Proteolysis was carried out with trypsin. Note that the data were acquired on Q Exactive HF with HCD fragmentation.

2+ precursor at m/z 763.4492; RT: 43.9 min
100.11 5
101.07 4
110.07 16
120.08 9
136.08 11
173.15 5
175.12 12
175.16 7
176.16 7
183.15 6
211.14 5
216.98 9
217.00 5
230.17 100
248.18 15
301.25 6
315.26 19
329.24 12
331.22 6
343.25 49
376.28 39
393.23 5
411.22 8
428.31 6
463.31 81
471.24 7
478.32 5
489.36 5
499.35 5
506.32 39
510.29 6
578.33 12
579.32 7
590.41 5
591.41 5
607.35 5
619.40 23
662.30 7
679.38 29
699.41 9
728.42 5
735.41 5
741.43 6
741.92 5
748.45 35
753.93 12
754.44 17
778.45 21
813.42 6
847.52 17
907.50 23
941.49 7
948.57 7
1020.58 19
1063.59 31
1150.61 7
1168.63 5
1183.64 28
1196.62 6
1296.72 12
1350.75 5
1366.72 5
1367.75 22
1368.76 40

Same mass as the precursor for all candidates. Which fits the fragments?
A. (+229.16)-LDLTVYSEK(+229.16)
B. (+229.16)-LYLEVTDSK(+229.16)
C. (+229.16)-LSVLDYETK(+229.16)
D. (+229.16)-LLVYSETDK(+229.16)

B, sequence (+229.16)-LYLEVTDSK(+229.16). Series b and y, matched ions: 4 for A, 16 for B, 4 for C and 4 for D.

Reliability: 99%
Interpreted peaks: 136.08 -> Y immonium | 230.17 -> intact tag | 315.26 -> a1 | 343.25 -> b1 | 376.28 -> y1 | 463.31 -> y2 | 478.32 -> a2 | 506.32 -> b2 | 578.33 -> y3 | 591.41 -> a3 | 619.40 -> b3 | 679.38 -> y4 | 748.45 -> b4 | 754.44 -> p-H2O^2+ | 778.45 -> y5 | 847.52 -> b5 | 907.50 -> y6 | 948.57 -> b6 | 1020.58 -> y7 | 1063.59 -> b7 | 1150.61 -> b8 | 1183.64 -> y8